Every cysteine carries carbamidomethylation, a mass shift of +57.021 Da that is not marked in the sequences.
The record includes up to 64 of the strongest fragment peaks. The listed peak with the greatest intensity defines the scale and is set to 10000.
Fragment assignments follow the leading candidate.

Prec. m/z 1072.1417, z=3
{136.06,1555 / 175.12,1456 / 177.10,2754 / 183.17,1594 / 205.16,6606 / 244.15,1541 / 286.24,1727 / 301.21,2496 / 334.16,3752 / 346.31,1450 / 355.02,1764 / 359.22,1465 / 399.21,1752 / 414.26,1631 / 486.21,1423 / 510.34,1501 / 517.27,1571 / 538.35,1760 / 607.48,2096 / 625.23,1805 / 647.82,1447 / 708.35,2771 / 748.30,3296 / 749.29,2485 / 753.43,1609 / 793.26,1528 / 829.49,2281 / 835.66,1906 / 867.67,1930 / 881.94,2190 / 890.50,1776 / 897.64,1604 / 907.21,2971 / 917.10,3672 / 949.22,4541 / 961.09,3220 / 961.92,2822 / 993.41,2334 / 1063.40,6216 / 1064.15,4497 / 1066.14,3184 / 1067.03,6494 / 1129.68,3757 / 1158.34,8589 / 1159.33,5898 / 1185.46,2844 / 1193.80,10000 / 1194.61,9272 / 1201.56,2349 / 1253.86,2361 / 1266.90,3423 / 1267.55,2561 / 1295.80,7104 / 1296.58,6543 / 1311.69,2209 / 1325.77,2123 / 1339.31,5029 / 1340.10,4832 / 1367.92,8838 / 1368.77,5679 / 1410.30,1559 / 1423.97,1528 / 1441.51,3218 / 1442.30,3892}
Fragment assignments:
175.12 → y1 +R
949.22 → y16++
1129.68 → y19++ +TFL
753.43 → y19+++
1158.34 → y20++ +G
1193.80 → y21++ +A
1266.90 → y22++ +F
1295.80 → y23++ +G
1339.31 → y24++ +S
1367.92 → y25++ +G
1441.51 → y26++ +F
961.09 → y26+++
205.16 → b2 +GF
334.16 → b3 +E
538.35 → b5 +FG
625.23 → b6 +S
829.49 → b8 +GF
177.10 → a2
346.31 → y3 or y6++
1066.14 → parent-H2O+++
136.06 → imm(Y)
Putative peptide: GFEFGSGFAGTFLTGLEHNDEFYTDENGR (90%)
Modified residues: none
Elemental formula: C144H196N36O49
Monoisotopic mass: 3213.3952 Da
Precursor mass error: +2.5 ppm

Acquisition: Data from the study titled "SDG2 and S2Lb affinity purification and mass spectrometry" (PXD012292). Origin (species): Arabidopsis thaliana. Recorded for this sample: material: seedlings; time: 10 days old. Proteolysis was carried out with trypsin. Acquired on Orbitrap Fusion. Fragments were measured at unit resolution, so match them within 0.5 m/z.